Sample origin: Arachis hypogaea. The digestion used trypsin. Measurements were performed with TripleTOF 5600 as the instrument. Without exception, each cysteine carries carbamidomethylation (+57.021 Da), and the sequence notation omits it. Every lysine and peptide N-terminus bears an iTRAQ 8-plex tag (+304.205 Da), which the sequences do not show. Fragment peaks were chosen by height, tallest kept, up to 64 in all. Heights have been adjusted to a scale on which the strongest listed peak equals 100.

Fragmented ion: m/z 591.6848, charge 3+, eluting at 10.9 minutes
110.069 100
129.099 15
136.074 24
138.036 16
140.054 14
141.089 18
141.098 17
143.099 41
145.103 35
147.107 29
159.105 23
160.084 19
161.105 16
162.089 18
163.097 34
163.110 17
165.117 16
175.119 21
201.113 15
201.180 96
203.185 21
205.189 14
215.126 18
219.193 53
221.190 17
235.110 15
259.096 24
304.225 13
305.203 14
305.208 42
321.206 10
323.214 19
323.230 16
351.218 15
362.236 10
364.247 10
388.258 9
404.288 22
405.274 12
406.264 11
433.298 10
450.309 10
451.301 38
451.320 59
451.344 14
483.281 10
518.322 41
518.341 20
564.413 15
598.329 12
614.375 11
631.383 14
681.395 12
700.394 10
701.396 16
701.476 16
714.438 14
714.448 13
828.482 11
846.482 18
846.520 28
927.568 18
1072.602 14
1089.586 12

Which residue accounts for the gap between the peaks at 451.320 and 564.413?
For a gap of 113.093, the match is leucine or isoleucine (L/I), with residue mass 113.084.

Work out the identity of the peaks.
[(451.320, "y1"), (564.413, "y2"), (701.476, "y3"), (927.568, "y5"), (404.288, "b1"), (518.322, "b2"), (846.482, "b5"), (1072.602, "b7"), (614.375, "b3-NH3"), (714.448, "b4-H2O"), (828.482, "b5-H2O"), (110.069, "imm(H)")]

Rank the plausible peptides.
VNITNPEHIK, 0.99

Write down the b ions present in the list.
b1, b2, b5 and b7.